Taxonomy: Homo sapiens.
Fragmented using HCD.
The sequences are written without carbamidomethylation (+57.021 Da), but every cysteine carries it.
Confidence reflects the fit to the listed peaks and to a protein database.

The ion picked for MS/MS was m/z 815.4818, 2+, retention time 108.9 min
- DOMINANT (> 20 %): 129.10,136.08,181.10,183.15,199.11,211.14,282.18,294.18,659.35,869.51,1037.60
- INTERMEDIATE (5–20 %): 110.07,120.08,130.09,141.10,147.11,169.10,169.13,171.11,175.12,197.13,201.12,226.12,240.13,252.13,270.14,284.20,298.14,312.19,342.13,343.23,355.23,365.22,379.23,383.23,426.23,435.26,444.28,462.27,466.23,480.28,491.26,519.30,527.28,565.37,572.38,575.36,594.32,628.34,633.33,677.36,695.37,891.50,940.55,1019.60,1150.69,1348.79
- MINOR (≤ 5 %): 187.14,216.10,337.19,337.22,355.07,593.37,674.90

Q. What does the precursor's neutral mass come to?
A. 1628.949 Da, from (m/z − 1.00728) × 2.

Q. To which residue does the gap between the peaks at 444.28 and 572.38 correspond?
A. Gap of 128.10 observed, consistent with residue mass 128.09 for lysine (K).

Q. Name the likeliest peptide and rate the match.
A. PLAPTIPAPAEKTPVK (very high)

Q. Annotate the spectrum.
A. y10 = 1037.60, b2 = 211.14, a2 = 183.15, b3 = 282.18, internal-PT-H2O = 181.10, y8 = 869.51, y1-H2O = 129.10, internal-PTI-H2O = 294.18, internal-PT = 199.11, internal-AP = 169.10, y13 = 1348.79, internal-APT = 270.14, b5-H2O = 462.27, internal-APT-H2O = 252.13, y3 = 343.23, internal-PAE = 298.14, internal-PAPAEK = 594.32, y1 = 147.11, a6 = 565.37, internal-AP-CO = 141.10, b6-H2O = 575.36, b5 = 480.28, internal-APA = 240.13, internal-PAPAE = 466.23, internal-PAEKT = 527.28, internal-PTI = 312.19, internal-PT-CO = 171.11, y5 = 572.38, y8++ = 435.26, y4 = 444.28, y10-H2O = 1019.60, internal-PV-CO = 169.13, y10++ = 519.30, internal-PV = 197.13, y1-NH3 = 130.09, y9 = 940.55, y11 = 1150.69, internal-LAPT = 383.23, b4 = 379.23, internal-PAPA = 337.19, y13++ = 674.90, b6 = 593.37

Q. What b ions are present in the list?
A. b2, b3, b4, b5 and b6.